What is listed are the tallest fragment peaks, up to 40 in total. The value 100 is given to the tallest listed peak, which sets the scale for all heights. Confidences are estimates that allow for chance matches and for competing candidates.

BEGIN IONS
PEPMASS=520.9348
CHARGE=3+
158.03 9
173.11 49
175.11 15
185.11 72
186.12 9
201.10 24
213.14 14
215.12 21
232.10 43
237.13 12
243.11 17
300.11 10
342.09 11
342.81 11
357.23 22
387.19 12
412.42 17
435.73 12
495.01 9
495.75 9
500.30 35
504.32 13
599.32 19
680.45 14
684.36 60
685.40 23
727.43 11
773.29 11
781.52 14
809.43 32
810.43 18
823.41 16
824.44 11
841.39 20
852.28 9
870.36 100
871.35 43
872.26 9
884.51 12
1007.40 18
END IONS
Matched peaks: y1 185.11, b2 213.14, y3++ 215.12, y2 300.11, b3 342.09, y6++ 387.19, y7++ 435.73, y8++ 504.32, y6 773.29, y7 870.36, y7 13C 871.35, y8 1007.40
Peptide candidates:
- LVEIVHPSQEEDR[Label:13C(6)15N(4)]: 99%
Modified residues: a heavy SILAC label on R13
Chemical formula: C60[13C]6H107N15[15N]4O24
Error: +0.4 ppm
Explained intensity: 38%
Source protein: Serine/threonine-protein phosphatase 6 regulatory subunit 3 (PPP6R3, Q5H9R7)
Residues: 195-207
Measured neutral mass: 1559.783 Da
Stretches of unproven order: L1-V2, I4-V5, S8-E10

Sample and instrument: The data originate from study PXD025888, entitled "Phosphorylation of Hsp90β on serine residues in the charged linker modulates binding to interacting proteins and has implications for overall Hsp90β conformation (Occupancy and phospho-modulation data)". organism=Homo sapiens. Data were collected on Orbitrap Fusion. MS2 resolution: low (0.5 m/z tolerance).